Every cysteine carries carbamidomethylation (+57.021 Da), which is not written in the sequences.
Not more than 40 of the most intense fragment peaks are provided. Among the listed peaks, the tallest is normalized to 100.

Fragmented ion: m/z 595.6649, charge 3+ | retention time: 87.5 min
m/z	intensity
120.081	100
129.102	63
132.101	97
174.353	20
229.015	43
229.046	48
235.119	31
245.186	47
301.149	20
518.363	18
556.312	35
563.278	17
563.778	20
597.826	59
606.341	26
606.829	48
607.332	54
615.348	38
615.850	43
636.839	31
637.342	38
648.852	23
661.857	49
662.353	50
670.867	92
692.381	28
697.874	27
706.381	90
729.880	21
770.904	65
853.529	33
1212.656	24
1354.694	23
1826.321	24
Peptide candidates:
- KDINRLLEETQAELL | very high
Modified residues: none
Elemental formula: C77H133N21O27
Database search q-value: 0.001
From protein: SRC kinase signaling inhibitor 1 (SRCIN1, Q9C0H9)
Location: 928-942
Organism: Homo sapiens
Order not shown by the fragments: K1-L7
What each peak is:
| m/z | ion |
|---|---|
| 132.101 | y1 |
| 245.186 | y2 |
| 301.149 | internal TQA |
| 556.312 | b9++ |
| 597.826 | b10-H2O++ |
| 606.829 | b10++ |
| 607.332 | b10++ 13C |
| 648.852 | y11-H2O++ |
| 661.857 | b11-H2O++ |
| 662.353 | b11-NH3++ |
| 670.867 | b11++ |
| 697.874 | b12-NH3++ |
| 706.381 | b12++ |
| 770.904 | b13++ |
| 853.529 | b7 |
| 1212.656 | b10 |

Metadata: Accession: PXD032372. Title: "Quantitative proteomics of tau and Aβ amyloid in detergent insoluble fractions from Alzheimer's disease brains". The sample material stems from Homo sapiens. 1% sarkosyl extraction of frontal cortex, 100,000g pellet, trypsin or Lys-N digestion, stable isotope labelled standards, label-free LC-MS/MS on Orbitrap. enzyme=Lys-N. The instrument was Orbitrap Eclipse, and the fragmentation method was HCD.